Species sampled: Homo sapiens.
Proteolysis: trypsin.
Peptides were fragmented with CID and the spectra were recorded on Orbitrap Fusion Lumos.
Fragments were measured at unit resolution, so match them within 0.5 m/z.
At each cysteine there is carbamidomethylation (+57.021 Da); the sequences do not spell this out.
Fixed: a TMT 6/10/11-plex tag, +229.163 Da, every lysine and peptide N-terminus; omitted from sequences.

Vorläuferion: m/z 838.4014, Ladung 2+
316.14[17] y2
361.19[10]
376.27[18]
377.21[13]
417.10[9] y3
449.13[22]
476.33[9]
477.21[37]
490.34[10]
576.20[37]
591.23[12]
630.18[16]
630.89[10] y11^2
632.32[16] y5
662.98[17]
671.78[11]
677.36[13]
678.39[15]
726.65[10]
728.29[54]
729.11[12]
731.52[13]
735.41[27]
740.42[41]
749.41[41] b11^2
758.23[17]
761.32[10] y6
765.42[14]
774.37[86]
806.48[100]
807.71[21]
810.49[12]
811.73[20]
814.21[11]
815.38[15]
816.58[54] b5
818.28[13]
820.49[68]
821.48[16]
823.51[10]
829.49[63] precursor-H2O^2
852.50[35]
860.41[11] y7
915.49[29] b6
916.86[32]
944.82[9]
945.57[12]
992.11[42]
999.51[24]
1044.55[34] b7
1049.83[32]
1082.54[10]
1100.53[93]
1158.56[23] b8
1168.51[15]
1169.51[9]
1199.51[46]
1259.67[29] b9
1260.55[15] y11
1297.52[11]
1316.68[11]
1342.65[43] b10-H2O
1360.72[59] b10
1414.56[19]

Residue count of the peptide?
12 amino acid residues.

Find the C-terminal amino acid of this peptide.
It is cysteine (C).

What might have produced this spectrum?
WGTIEVENTTHC
Est. probability: 0.99

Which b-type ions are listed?
b5, b6, b7, b8, b9, b10 and b11.

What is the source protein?
Septin-9 (SEPTIN9, Q9UHD8), residues 520 to 531.